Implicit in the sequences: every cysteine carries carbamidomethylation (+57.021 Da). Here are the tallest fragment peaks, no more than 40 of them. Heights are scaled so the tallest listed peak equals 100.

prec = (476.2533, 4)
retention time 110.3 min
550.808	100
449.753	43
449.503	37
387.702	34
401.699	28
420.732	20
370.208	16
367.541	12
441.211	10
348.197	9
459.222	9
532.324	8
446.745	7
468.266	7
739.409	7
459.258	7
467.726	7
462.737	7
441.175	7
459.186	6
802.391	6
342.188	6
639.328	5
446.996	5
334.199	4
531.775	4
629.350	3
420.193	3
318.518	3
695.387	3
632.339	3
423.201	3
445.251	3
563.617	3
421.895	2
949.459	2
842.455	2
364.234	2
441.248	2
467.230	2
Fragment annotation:
739.409: y7
370.208: y7 2+
420.732: y8 2+ +T
318.518: y9 3+ +I
550.808: y10 2+ +F
367.541: y10 3+
632.339: y11 2+ +Y
421.895: y11 3+
639.328: b5
802.391: b6 +Y
401.699: b6 2+
949.459: b7 +F
531.775: b8 2+ +I
468.266: y9-H2O 2+
459.258: internal FITP
Best hit: IH(+15.99)VCLYFITPTGHSLK (35%)
Observed mass: 1900.984 Da

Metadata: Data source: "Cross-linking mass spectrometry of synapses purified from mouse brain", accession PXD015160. Source species: Mus musculus. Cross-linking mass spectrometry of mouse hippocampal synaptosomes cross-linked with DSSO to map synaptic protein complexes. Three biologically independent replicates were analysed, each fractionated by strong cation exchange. Sample conditions: material: hippocampal synaptosomes; treatment: DSSO cross-linking. The protease used was trypsin. Peptides were fragmented with CID and the spectra were recorded on LTQ Orbitrap.